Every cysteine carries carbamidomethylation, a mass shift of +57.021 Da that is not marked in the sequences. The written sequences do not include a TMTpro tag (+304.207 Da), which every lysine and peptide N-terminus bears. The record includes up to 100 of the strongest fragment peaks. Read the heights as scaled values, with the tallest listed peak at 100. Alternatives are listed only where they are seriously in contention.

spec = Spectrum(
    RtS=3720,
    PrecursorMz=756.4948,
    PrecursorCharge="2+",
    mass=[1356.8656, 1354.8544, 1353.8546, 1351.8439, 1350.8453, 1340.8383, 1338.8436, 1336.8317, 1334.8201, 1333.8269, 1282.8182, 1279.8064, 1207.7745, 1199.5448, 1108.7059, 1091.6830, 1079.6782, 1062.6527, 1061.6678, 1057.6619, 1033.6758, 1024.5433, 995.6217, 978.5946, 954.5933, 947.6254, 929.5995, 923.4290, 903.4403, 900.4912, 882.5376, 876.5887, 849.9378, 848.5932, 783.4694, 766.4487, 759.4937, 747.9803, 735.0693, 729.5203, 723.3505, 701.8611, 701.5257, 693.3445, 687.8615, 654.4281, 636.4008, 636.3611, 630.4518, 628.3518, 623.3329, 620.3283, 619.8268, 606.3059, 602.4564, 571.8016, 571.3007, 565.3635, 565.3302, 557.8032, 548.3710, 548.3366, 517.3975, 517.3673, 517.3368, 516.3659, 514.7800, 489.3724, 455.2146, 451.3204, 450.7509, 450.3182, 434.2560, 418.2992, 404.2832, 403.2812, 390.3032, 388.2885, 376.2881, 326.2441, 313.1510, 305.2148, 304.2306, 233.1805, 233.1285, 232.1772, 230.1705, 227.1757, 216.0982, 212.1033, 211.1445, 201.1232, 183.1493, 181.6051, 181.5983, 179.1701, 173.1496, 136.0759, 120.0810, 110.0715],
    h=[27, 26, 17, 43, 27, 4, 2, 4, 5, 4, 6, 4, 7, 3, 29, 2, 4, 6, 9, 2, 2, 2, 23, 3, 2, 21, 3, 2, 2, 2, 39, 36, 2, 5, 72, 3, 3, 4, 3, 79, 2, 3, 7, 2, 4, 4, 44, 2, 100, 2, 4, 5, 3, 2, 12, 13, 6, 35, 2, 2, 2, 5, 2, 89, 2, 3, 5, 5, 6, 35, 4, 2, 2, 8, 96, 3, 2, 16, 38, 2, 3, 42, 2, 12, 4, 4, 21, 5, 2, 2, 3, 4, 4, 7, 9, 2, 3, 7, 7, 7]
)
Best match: VLLVFANK
How sure: 0.99
Calculated mass: 1510.9732 Da
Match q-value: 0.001
Order taken from the database: none
Fragment assignments: {"120.0810": "imm(F)", "227.1757": "internal-LL", "305.2148": "intact tag", "326.2441": "internal-LLV", "376.2881": "a1", "404.2832": "b1", "451.3204": "y1", "489.3724": "a2", "517.3673": "b2", "548.3366": "y2-17", "565.3635": "y2", "602.4564": "a3", "630.4518": "b3", "636.4008": "y3", "701.5257": "a4", "729.5203": "b4", "747.9803": "parent-17(2+)", "766.4487": "y4-17", "783.4694": "y4", "848.5932": "a5", "876.5887": "b5", "882.5376": "y5", "947.6254": "b6", "978.5946": "y6-17", "995.6217": "y6", "1033.6758": "a7", "1061.6678": "b7", "1091.6830": "y7-17", "1108.7059": "y7"}

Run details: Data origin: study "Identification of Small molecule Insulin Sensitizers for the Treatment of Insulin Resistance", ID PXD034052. Species of origin: Mus musculus. Experimental condition: multiplex: pooled TMTpro-16plex channels of mixed experimental conditions. The digest was prepared with trypsin. The instrument was Orbitrap Eclipse, and the fragmentation method was HCD.